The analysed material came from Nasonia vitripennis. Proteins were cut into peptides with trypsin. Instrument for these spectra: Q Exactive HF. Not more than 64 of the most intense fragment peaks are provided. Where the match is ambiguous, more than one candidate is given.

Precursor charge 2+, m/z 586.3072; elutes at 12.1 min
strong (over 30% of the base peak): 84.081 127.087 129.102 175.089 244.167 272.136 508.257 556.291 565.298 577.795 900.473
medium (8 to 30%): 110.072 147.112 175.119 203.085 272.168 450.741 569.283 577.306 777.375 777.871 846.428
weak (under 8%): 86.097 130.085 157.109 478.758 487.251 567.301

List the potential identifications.
- RDPNNFRPR - 95%

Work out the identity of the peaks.
p-NH3^2 577.80
y8^2 508.26
b2 272.14
y7 900.47
p-H2O^2 577.31
y7^2 450.74
y1 175.12
y2 272.17
y1-H2O 157.11